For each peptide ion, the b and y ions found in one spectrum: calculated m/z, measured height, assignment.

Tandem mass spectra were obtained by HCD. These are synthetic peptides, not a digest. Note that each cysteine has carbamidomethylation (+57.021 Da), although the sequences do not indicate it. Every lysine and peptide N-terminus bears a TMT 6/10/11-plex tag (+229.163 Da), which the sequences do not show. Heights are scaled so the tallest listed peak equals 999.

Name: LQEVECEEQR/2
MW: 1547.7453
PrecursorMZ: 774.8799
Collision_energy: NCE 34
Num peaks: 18
175.119 500 y1
303.178 999 y2
343.254 639 b1
432.220 300 y3
471.313 390 b2
561.263 70 y4
600.355 629 b3
699.424 490 b4
721.293 390 y5
828.466 709 b5
850.336 230 y6
949.404 410 y7
988.497 300 b6
1078.447 280 y8
1117.540 480 b7
1206.505 659 y9
1246.582 639 b8
1374.641 240 b9

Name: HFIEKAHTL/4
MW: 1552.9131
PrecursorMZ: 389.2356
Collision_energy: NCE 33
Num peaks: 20
132.102 120 y1
184.118 180 b1^2+
233.150 120 y2
257.652 100 b2^2+
314.194 60 b3^2+
367.229 999 b1
370.208 30 y3
371.899 440 b5^3+
378.716 120 b4^2+
395.578 190 b6^3+
441.264 50 b7^3+
464.277 150 y6^2+
474.947 50 b8^3+
514.298 420 b2
520.819 70 y7^2+
557.345 380 b5^2+
592.863 579 b6^2+
594.353 20 y8^2+
627.382 50 b3
756.424 30 b4

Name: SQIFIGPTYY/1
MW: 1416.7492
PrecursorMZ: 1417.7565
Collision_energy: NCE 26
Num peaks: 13
317.202 10 b1
445.261 80 b2
543.245 20 y4
558.345 230 b3
600.266 30 y5
705.413 569 b4
713.350 20 y6
818.497 999 b5
860.419 30 y7
875.519 430 b6
972.572 10 b7
1073.619 100 b8
1236.683 160 b9

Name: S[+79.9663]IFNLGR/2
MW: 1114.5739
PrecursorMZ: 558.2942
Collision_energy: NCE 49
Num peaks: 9
175.119 999 y1
232.140 240 y2
345.224 190 y3
397.169 200 b1
459.267 160 y4
606.336 290 y5
657.321 40 b3
719.420 120 y6
771.364 30 b4

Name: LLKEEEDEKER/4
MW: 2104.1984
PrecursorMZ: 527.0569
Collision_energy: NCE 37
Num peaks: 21
175.119 430 y1
304.162 20 y2
331.213 180 y3^2+
343.254 90 b1
395.735 999 y4^2+
407.302 130 b3^2+
453.248 240 y5^2+
456.338 50 b2
471.823 210 b4^2+
517.769 150 y6^2+
536.344 260 b5^2+
550.630 50 y9^3+
582.291 90 y7^2+
588.324 180 y10^3+
600.866 210 b6^2+
601.355 310 b9^3+
644.370 659 b10^3+
646.812 50 y8^2+
658.379 849 b7^2+
722.900 70 b8^2+
1292.617 20 y8

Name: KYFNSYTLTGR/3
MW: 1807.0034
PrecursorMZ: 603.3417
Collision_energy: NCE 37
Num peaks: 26
175.119 470 y1
232.140 100 y2
294.218 280 b1^2+
333.188 130 y3
375.749 320 b2^2+
446.272 200 y4
449.284 360 b3^2+
506.305 609 b4^2+
547.320 370 y5
549.821 839 b5^2+
587.428 110 b1
631.353 819 b6^2+
681.877 999 b7^2+
710.383 280 y6
738.419 190 b8^2+
750.491 40 b2
788.942 80 b9^2+
797.415 440 y7
817.453 340 b10^2+
897.560 60 b3
911.458 480 y8
1011.603 90 b4
1058.526 340 y9
1098.635 50 b5
1221.590 440 y10
1261.698 40 b6

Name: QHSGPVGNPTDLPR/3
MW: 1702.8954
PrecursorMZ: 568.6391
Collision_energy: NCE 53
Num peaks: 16
175.119 420 y1
193.132 10 y3^2+
248.147 310 b2^2+
272.172 360 y2
291.664 210 b3^2+
320.174 280 b4^2+
358.229 999 b1
368.701 120 b5^2+
385.256 529 y3
495.288 320 b2
500.283 70 y4
582.320 180 b3
601.330 90 y5
639.341 230 b4
698.383 100 y6
869.448 40 y8